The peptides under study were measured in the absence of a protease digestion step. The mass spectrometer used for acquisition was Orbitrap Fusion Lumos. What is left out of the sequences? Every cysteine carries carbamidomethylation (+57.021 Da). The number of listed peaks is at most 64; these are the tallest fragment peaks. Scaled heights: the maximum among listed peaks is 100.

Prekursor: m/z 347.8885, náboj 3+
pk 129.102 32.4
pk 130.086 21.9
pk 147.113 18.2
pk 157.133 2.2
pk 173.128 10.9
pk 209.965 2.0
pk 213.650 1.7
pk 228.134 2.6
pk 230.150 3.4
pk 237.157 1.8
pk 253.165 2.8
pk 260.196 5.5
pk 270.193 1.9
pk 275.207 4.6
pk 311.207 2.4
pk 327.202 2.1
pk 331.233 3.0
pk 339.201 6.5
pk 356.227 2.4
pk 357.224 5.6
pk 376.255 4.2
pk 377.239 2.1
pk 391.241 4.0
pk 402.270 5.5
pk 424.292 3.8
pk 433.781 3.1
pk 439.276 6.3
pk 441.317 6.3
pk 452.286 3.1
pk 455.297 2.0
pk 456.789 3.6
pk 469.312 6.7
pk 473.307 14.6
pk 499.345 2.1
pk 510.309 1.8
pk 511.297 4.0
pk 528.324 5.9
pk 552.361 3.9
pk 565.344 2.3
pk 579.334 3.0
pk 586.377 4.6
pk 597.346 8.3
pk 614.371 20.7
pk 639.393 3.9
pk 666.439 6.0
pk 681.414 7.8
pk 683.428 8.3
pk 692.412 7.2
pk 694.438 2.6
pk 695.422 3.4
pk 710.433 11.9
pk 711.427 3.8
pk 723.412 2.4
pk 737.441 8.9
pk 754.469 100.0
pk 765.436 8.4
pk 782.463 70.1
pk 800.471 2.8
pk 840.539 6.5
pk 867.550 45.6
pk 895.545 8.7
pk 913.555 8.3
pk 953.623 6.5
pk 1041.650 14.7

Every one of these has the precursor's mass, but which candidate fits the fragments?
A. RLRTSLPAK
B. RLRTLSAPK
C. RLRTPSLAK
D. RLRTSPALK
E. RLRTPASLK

Answer: D
Matches (b and y ions) = 5 for A, 4 for B, 6 for C, 9 for D and 7 for E.

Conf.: very high
What each peak is: y1 (147.113); y2 (260.196); y3 (331.233); b2 (270.193); b3++ (213.650); b5 (614.371); b6 (711.427); b7 (782.463); b8 (895.545); y1-H2O (129.102); y1-NH3 (130.086); b2-NH3 (253.165); b4-NH3 (510.309); b5-NH3 (597.346); b7-NH3 (765.436); a5 (586.377); a6 (683.428); a7 (754.469); a8 (867.550); parent (1041.650)